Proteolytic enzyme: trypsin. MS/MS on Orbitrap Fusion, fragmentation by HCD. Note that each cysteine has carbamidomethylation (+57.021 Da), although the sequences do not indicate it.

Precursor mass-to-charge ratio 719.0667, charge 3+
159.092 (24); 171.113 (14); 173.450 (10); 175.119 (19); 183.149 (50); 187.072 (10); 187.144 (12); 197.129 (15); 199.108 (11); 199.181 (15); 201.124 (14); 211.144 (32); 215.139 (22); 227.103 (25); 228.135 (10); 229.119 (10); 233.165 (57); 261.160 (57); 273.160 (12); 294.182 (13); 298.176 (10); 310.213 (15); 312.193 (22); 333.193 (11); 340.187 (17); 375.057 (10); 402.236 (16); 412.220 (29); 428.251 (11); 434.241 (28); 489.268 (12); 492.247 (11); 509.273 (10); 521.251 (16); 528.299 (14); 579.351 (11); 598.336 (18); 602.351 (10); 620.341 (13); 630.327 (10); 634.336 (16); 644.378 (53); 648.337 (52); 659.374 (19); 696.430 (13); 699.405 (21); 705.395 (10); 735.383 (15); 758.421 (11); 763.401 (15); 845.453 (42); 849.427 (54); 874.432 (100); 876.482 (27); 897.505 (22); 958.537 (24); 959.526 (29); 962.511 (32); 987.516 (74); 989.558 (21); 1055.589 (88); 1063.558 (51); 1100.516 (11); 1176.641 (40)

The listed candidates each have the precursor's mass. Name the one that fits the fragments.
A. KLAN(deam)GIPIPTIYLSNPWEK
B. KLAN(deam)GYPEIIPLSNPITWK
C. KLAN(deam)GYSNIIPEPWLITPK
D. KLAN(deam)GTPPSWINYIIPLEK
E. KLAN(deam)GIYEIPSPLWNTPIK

Selected: B, KLAN(deam)GYPEIIPLSNPITWK. For the b and y ions, the match counts are 1 for A, 12 for B, 3 for C, 3 for D and 4 for E.

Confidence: fairly confident
Labelled peaks: 159.092 immonium W | 294.182 internal PIT-H2O | 298.176 internal PLS | 312.193 internal PIT | 333.193 y2 | 340.187 internal PEI | 412.220 internal PLSN | 428.251 b4 | 434.241 y3 | 509.273 internal PLSNP | 528.299 y9++ | 620.341 a6 | 630.327 b6-H2O | 644.378 y5 | 648.337 b6 | 758.421 y6 | 845.453 y7 | 874.432 b8 | 958.537 y8 | 959.526 a9 | 987.516 b9 | 1055.589 y9